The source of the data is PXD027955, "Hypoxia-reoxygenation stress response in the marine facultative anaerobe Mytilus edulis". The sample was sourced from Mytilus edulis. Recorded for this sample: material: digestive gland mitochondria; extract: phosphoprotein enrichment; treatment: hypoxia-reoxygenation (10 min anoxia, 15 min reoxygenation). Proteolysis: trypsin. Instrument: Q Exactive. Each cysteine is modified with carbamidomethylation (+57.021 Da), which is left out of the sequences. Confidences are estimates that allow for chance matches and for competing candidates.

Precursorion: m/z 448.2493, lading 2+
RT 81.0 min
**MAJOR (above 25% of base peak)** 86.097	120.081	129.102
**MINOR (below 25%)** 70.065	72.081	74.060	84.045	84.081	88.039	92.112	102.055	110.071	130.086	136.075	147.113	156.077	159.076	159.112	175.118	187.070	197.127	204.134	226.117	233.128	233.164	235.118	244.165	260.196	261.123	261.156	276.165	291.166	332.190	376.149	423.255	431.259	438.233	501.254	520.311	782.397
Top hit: LFDPYLK (prob. 0.99)
Modifications: none
Molecular formula: C45H66N8O11
Mass error: -1.2 ppm
Cleavages seen: 6 of 6
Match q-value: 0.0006
Matched peaks:
- 70.065: P immonium
- 84.081: K-NH3 immonium
- 86.097: L/I immonium
- 88.039: D immonium
- 120.081: F immonium
- 129.102: y1-H2O
- 130.086: y1-NH3
- 136.075: Y immonium
- 147.113: y1
- 233.128: PY-CO internal
- 233.164: a2
- 260.196: y2
- 261.123: PY internal
- 261.156: b2
- 376.149: DPY internal
- 423.255: y3
- 520.311: y4
- 782.397: y6